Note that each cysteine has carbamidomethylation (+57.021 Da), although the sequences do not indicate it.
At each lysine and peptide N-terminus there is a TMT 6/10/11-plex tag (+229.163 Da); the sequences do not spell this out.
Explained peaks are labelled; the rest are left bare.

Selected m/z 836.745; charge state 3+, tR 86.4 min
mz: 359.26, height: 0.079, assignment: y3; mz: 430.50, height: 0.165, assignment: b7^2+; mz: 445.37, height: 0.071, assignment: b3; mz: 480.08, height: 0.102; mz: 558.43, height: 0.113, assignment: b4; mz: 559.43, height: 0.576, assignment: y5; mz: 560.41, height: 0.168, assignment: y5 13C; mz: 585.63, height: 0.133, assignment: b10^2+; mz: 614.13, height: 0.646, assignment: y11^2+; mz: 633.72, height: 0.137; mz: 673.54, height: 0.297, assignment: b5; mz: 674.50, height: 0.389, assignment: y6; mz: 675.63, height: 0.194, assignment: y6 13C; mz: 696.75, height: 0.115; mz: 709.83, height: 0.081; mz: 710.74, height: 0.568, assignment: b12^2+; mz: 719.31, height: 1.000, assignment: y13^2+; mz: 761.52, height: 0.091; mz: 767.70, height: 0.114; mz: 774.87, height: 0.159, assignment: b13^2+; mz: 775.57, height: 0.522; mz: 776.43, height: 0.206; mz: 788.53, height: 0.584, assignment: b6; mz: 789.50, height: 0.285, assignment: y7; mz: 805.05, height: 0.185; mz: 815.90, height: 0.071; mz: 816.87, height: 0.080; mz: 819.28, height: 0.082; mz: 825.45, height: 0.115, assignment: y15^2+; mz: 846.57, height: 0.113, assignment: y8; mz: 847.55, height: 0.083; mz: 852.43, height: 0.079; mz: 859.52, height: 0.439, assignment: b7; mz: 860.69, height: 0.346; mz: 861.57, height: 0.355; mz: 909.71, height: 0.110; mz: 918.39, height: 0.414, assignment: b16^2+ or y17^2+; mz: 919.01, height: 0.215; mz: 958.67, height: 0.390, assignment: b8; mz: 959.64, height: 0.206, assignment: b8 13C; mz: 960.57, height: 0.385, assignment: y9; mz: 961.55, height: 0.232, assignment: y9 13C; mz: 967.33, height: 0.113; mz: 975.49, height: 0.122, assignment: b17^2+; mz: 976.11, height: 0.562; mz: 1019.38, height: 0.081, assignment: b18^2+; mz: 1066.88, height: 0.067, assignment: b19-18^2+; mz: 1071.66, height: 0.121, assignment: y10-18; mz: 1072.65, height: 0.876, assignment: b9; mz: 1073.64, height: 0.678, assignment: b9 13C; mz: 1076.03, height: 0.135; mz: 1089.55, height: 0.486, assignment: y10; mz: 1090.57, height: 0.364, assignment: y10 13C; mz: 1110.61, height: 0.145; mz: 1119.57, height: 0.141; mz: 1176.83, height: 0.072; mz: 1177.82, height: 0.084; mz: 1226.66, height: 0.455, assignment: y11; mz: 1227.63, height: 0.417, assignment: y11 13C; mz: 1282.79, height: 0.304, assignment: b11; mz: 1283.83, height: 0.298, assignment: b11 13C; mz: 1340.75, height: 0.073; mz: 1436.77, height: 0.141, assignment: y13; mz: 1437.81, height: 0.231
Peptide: GSALDDAVNPLHENGDDSLSPR (prob. 99%)
Modified residues: only the fixed ones; Taxon: Homo sapiens; Order not fixed by the main ion series: G1-A3, S20-R22

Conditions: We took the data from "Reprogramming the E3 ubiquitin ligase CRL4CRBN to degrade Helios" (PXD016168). Biological source: Homo sapiens. Conditions of this sample: run type: fraction series; strain: Jurkat; material: cells; health: T-cell acute lymphoblastic leukemia cell line; time: 4 hours; tmt channels: vehicle (DMSO) x3, ALV1 1 µM, ALV2 1 µM; fraction: 18. The peptides result from digestion with trypsin. Instrument and fragmentation method: Orbitrap Fusion Lumos, CID. Fragment masses are of low resolution, good to about 0.5 m/z.